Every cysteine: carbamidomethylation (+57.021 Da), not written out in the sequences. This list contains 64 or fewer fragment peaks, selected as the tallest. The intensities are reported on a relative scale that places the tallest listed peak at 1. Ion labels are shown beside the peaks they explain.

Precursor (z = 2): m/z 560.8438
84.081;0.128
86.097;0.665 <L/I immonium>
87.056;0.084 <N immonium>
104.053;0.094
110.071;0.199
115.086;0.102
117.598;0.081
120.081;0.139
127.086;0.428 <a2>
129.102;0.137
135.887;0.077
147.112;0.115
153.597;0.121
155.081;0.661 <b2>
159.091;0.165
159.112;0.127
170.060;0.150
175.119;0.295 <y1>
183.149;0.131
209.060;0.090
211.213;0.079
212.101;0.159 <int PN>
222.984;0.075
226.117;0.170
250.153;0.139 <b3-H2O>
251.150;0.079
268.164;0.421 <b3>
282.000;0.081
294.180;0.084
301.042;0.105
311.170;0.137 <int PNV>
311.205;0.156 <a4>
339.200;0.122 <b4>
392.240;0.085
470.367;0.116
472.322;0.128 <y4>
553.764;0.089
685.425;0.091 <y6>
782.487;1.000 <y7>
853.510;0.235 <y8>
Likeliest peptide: GPLAPNVLALR 99%
Mods: none | Calculated mass: 1119.6764 Da | Matched intensity: 63% | Protein match: Glucose-6-phosphate 1-dehydrogenase (zwf1, A0A0K2GB65) | Precursor neutral mass: 1119.673 Da | Residues the ladder does not order: G1-P2, N6-V7, L8-L10

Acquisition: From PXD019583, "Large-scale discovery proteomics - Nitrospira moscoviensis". The analysed material came from Nitrospira moscoviensis. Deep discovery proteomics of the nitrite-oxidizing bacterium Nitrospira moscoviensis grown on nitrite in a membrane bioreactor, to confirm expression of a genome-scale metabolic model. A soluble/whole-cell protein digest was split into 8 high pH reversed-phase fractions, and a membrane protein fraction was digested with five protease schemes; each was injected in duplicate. The sample: run type: fraction series; strain: M-1; genome: NZ_CP011801.1; material: cells; medium: NOB mineral salts medium with nitrite; setting: membrane bioreactor, steady state; extract: soluble protein fraction, high pH reversed-phase fractionated; fraction: high pH fraction 7. Proteolysis: trypsin. Measured on Q Exactive.